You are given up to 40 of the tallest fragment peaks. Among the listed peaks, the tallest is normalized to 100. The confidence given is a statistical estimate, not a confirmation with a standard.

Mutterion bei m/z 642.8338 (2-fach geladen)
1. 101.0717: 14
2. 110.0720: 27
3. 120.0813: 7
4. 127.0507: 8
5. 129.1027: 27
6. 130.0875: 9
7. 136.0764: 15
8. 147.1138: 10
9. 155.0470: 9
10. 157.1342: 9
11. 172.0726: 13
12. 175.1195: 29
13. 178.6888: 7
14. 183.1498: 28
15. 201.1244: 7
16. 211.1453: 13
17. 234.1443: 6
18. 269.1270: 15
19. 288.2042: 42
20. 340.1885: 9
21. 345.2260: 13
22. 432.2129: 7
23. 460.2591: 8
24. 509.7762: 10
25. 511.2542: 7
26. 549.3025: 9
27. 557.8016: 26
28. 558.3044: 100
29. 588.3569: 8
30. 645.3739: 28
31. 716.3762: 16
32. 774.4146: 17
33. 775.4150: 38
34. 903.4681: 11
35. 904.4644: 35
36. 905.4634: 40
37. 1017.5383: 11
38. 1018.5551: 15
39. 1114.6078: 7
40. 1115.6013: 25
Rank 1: GNPLEGEKDVAR (secure, 98%)
Formula: C53H89N17O20
Monoisotopic mass: 1283.6470 Da
Bonds covered: 8 of 11
Protein: L-lactate dehydrogenase (cytochrome) (CYB2, P00175)
Precursor neutral mass: 1283.653 Da
Termini: one end was not made by the enzyme
Fragment ions:
  155.0470 b(2)-NH3+
  172.0726 b(2)+
  175.1195 y(1)+
  269.1270 b(3)+
  345.2260 y(3)+
  460.2591 y(4)+
  511.2542 b(5)+
  588.3569 y(5)+
  774.4146 y(7)+
  903.4681 y(8)+

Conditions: The sample was obtained from Saccharomyces cerevisiae. Sample conditions: material: mitochondria; genotype: fmp40 deletion; method: Orbitrap Exploris 480, DDA positive mode. The proteins had been digested by trypsin. Fragment ions were generated by HCD.